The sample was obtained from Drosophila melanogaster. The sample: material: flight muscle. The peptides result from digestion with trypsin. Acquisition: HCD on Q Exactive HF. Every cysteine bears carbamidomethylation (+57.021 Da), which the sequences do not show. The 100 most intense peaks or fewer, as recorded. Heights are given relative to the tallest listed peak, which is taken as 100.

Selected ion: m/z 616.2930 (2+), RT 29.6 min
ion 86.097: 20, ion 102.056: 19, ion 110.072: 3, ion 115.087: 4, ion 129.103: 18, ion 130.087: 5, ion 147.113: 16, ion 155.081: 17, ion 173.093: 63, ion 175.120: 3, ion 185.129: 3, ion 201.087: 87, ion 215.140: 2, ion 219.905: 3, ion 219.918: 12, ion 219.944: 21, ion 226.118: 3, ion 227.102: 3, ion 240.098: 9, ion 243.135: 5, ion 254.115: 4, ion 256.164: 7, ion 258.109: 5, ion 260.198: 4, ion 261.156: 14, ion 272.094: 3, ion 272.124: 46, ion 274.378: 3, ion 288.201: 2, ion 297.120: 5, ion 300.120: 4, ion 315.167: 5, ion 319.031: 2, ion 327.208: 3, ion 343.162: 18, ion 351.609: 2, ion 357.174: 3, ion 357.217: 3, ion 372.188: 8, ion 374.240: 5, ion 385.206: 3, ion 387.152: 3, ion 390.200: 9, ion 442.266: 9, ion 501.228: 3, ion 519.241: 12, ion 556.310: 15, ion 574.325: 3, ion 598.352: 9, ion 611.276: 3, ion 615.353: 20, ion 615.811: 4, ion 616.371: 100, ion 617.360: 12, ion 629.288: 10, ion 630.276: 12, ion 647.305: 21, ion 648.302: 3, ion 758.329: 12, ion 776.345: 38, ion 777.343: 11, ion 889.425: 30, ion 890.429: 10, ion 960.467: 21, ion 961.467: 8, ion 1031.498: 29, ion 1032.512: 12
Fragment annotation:
86.097,imm L/I
102.056,imm E
129.103,y1-H2O
130.087,y1-NH3
147.113,y1
173.093,a2
185.129,internal AL
201.087,b2
215.140,internal LE-CO
240.098,internal EQ-H2O
243.135,internal LE
254.115,b3-H2O
258.109,internal EQ
261.156,y2
272.124,b3
315.167,a4
343.162,b4
372.188,y3-H2O
385.206,internal EAAL
387.152,internal EQE
390.200,y3
501.228,y4-H2O
519.241,y4
629.288,y5-H2O
630.276,y5-NH3
647.305,y5
648.302,y5 13C
758.329,y6-H2O
776.345,y6
777.343,y6 13C
889.425,y7
890.429,y7 13C
960.467,y8
961.467,y8 13C
1031.498,y9
Peptide matches: {"AEAALEQEENK": "99%"}
Mods: none
Explained intensity: 66%
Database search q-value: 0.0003
Precursor neutral mass: 1230.571 Da
Specificity: one end was not made by the enzyme
Residues whose order the peaks leave open: A1-E2